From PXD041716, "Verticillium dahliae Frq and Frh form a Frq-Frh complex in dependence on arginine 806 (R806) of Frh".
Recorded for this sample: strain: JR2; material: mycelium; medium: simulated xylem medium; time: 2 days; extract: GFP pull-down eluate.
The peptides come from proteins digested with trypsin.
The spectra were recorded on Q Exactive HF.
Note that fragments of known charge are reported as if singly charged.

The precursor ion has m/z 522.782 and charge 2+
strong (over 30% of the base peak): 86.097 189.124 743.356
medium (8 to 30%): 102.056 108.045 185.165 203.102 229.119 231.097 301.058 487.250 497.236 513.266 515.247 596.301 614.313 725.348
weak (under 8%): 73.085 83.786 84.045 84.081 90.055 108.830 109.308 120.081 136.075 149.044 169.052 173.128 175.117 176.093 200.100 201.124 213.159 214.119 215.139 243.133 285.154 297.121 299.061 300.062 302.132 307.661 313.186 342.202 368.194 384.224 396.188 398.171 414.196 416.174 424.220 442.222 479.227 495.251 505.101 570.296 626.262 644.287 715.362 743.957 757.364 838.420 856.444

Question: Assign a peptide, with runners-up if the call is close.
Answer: TEAGGVVELVA
Probability: 99%

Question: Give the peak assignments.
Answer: 90.055 is y1, 189.124 is y2, 231.097 is b2, 302.132 is b3, 416.174 is b5, 515.247 is b6, 614.313 is b7, 743.356 is b8, 856.444 is b9, 398.171 is b5-H2O, 497.236 is b6-H2O, 596.301 is b7-H2O, 725.348 is b8-H2O, 838.420 is b9-H2O, 203.102 is a2, 487.250 is a6, 715.362 is a8, 185.165 is internal-LV-CO, 201.124 is internal-VE-CO, 213.159 is internal-LV, 214.119 is internal-GGV, 215.139 is internal-EL-CO, 229.119 is internal-VE, 243.133 is internal-EL, 285.154 is internal-AGGV, 313.186 is internal-GGVV, 342.202 is internal-VEL, 84.045 is Imm-E-H2O, 86.097 is Imm-L/I, 102.056 is Imm-E

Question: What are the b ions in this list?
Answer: b2, b3, b5, b6, b7, b8 and b9.

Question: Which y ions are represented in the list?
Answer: y1 and y2.

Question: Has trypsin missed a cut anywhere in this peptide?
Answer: None were missed.

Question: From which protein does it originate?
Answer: Large ribosomal subunit protein uL15 (BJF96_g8253, A0A2J8FAG5), residues 139 to 149.